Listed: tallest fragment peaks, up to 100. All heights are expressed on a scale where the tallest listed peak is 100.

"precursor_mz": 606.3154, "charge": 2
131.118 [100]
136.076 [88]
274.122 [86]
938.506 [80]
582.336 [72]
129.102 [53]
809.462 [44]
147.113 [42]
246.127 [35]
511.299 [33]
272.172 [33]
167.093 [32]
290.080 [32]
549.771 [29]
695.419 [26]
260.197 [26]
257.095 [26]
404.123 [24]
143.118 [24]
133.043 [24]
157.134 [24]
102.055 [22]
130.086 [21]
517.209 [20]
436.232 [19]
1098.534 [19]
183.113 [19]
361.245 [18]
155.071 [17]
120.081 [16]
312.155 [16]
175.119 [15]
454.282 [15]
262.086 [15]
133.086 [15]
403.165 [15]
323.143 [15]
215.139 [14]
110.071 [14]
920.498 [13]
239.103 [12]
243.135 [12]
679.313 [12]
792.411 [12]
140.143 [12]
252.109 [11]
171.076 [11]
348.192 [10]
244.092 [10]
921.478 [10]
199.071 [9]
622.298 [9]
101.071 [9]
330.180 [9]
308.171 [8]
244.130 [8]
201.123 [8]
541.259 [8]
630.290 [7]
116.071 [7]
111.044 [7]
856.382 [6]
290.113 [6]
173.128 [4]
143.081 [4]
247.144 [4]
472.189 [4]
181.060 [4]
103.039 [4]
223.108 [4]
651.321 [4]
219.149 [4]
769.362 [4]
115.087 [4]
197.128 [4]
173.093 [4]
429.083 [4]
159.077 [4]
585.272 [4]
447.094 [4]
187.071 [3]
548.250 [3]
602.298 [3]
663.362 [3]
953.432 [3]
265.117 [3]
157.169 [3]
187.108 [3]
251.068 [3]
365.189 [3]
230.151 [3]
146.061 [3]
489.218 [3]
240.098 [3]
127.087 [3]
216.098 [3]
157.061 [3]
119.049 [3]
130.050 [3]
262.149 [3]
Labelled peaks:
y1+ 147.113
y2+ 260.197
y3+ 454.282
y4+ 511.299
y5+ 582.336
y6+ 695.419
y7+ 809.462
y8+ 938.506
y9+ 1098.534
y9++ 549.771
b2+ 274.122
b3+ 403.165
b4+ 517.209
b5+ 630.290
y1-H2O+ 129.102
y1-NH3+ 130.086
y8-H2O+ 920.498
y8-NH3+ 921.478
y9-NH3++ 541.259
a2+ 246.127
a5+ 602.298
AGH[Carbamidomethyl] internal 323.143
C[Carbamidomethyl]EN internal 404.123
IAGH[Carbamidomethyl] internal 436.232
Imm-E 102.055
Imm-H 110.071
Imm-C(cam) 133.043
ID: LC[Carbamidomethyl]ENIAGH[Carbamidomethyl]LK
Chance of being right: 90%
Lower-ranked matches: none
Molecular formula: C51H86N16O16S
Mass error: +2.8 ppm
Intensity explained: 49%
Bonds covered: 9 of 9
Stretches of unproven order: none

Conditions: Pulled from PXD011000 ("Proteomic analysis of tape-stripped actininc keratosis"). The sample under study is from Homo sapiens. The sample was digested using trypsin. Tandem mass spectra were obtained on Q Exactive by means of HCD fragmentation.